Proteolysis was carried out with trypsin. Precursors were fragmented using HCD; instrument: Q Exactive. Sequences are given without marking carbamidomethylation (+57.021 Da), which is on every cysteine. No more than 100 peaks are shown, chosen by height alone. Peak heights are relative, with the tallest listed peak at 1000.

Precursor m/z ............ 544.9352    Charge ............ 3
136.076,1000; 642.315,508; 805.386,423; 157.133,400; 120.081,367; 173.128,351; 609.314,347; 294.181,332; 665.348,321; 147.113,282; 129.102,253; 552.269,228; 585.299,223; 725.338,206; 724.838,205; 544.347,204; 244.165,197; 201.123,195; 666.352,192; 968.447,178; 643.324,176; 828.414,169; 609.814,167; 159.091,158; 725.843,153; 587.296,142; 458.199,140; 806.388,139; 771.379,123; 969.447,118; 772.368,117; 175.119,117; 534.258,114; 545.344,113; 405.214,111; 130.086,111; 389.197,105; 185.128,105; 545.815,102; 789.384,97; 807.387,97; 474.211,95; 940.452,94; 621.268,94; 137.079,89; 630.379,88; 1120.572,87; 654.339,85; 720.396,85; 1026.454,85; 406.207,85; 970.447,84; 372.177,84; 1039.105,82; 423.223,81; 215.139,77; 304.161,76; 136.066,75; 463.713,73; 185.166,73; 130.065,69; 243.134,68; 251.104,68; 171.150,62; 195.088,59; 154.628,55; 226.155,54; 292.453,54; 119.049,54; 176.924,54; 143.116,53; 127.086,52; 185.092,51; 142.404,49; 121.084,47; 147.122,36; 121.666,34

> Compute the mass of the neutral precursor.
1631.784 Da = 3 × (m/z − 1.00728).

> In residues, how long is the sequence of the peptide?
It has 13 residues.

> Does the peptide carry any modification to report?
No, none to report.

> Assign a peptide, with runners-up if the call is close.
AIDRADYYLEEFK
Estimated confidence: 99%

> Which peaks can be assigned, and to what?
[(120.081, "immonium F"), (121.084, "immonium F isotope"), (129.102, "y1-H2O"), (130.086, "y1-NH3"), (136.076, "immonium Y"), (137.079, "immonium Y isotope"), (147.113, "y1"), (157.133, "a2"), (185.128, "b2"), (215.139, "int(LE-CO)"), (243.134, "int(LE)"), (294.181, "y2"), (372.177, "int(LEE)"), (405.214, "y3-H2O"), (423.223, "y3"), (458.199, "int(DRAD)"), (534.258, "y4-H2O"), (552.269, "y4"), (642.315, "b6"), (643.324, "b6 isotope"), (665.348, "y5"), (666.352, "y5 isotope"), (724.838, "y11++"), (725.338, "y11++ isotope"), (725.843, "y11++ 2nd isotope"), (772.368, "y12-H2O++"), (805.386, "b7"), (806.388, "b7 isotope"), (807.387, "b7 2nd isotope"), (828.414, "y6"), (940.452, "a8"), (968.447, "b8"), (969.447, "b8 isotope"), (970.447, "b8 2nd isotope")]

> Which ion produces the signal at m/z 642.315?
m/z 642.315 is b6: the first 6 residues (AIDRAD), charge 1+.